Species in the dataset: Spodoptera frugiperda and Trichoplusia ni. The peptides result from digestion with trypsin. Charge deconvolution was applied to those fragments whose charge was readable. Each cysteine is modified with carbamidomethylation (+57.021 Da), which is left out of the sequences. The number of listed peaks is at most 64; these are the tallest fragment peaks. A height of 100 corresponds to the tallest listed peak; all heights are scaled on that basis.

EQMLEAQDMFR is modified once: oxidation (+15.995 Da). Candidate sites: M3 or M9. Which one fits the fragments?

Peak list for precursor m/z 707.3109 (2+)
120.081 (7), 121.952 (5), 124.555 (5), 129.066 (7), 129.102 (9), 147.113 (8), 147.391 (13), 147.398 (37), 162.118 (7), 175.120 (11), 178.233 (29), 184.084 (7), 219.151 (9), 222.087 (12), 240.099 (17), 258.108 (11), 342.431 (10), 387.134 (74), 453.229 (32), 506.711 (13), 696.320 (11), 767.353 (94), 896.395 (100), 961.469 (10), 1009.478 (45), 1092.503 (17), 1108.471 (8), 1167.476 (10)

The site turns out to be M3: EQM[Oxidation]LEAQDMFR. M3 accounts for y6+ at 767.353, y7+ at 896.395 and y8+ at 1009.478, which M9 cannot do.

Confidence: high, 99%
Peak assignments:
ion	m/z
y1+	175.120
y3+	453.229
y5+	696.320
y6+	767.353
y7+	896.395
y8+	1009.478
b2+	258.108
b2-H2O+	240.099
b3-H2O+	387.134
immonium F	120.081